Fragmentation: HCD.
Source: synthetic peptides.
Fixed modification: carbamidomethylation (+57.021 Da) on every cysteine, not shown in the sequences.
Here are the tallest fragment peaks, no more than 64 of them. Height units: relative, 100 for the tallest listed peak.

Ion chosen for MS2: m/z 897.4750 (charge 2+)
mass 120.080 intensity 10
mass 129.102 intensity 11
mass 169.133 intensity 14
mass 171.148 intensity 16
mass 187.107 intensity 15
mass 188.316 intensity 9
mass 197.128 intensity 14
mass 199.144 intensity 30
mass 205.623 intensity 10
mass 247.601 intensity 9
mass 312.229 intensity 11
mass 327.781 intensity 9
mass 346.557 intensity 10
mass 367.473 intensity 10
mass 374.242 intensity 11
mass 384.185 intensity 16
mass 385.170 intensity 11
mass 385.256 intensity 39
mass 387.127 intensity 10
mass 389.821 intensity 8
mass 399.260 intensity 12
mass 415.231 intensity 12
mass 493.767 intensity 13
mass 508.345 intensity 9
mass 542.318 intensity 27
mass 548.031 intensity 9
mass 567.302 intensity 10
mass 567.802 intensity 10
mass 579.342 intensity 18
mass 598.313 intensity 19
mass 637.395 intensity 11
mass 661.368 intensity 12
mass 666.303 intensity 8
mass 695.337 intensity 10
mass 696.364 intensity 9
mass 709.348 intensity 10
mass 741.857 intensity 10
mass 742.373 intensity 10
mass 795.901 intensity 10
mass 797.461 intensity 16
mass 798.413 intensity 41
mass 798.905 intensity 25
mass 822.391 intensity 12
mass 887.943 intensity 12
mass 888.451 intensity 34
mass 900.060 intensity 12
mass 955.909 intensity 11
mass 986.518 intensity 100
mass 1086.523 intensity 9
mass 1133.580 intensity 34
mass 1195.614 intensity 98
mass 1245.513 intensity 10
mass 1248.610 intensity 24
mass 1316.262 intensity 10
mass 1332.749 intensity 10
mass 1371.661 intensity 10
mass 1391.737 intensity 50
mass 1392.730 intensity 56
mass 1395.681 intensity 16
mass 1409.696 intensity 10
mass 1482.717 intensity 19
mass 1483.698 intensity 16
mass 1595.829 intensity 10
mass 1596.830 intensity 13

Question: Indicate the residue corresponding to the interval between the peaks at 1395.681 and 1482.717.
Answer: The match is serine (S): gap 87.036, residue mass 87.032.

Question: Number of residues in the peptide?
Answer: Residue count: 15.

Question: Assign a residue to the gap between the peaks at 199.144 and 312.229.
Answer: The difference is 113.085, which corresponds to leucine or isoleucine (L/I), residue mass 113.084.

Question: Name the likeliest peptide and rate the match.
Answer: VVLSFDFPFYGHPLR, confident

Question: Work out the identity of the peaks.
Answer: immonium F = 120.080; a2 = 171.148; b2 = 199.144; b3 = 312.229; y3 = 385.256; b4 = 399.260; y8^2 = 493.767; y9^2 = 567.302; y9^2 iso1 = 567.802; y5 = 579.342; b6 = 661.368; y12^2 = 741.857; y13^2 = 798.413; precursor-H2O^2 = 888.451; y8 = 986.518; y9 = 1133.580; y10 = 1248.610; y11 = 1395.681; b12 = 1409.696; y12 = 1482.717; y13 = 1595.829; y13 iso1 = 1596.830

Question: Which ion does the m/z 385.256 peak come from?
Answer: The peak at m/z 385.256 is the ion y3, which here means the last 3 residues (PLR), charge 1+.

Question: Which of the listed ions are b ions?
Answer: b2, b3, b4, b6 and b12.

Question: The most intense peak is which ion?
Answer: The peak at m/z 986.518 is assigned to y8, which represents the last 8 residues (PFYGHPLR), charge 1+.

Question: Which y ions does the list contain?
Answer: y3, y5, y8, y9, y10, y11, y12 and y13.